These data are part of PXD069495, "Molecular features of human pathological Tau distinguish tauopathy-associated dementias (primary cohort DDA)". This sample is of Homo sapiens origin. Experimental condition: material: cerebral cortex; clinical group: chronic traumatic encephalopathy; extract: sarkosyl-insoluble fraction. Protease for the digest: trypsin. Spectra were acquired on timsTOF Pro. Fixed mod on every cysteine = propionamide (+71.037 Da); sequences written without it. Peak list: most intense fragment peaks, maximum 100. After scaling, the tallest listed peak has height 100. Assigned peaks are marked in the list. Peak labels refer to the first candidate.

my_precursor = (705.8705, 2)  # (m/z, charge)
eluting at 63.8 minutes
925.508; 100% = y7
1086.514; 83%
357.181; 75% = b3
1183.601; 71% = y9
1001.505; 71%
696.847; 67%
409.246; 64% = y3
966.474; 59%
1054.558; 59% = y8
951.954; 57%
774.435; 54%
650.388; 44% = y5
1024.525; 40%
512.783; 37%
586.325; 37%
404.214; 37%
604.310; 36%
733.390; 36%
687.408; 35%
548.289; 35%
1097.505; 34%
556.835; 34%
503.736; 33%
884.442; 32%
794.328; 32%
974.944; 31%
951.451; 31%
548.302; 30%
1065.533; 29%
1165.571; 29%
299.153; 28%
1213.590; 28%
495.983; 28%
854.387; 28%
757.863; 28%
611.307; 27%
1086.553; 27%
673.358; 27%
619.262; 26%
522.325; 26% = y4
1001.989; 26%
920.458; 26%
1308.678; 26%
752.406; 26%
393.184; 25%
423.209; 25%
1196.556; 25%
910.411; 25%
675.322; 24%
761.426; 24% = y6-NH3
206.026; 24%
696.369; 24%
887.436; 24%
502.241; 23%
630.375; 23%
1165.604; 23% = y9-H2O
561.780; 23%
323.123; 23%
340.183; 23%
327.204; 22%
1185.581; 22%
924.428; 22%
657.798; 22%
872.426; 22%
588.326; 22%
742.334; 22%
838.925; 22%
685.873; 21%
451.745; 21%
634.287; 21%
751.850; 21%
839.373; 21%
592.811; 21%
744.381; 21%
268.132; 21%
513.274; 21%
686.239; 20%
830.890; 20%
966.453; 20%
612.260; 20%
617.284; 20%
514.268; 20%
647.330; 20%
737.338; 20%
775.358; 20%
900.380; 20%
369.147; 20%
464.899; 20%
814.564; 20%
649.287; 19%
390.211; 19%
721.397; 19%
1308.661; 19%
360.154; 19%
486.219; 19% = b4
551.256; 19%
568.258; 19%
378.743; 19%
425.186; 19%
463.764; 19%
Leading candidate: NLEEFQQLYVK, firm, 99%
Modifications: none
Calculated mass: 1409.7191 Da
Mass error: +5.2 ppm
Bond coverage: 6 of 10
Protein's organism: Homo sapiens
Precursor neutral mass: 1409.726 Da
Cleavage: one end was not made by the enzyme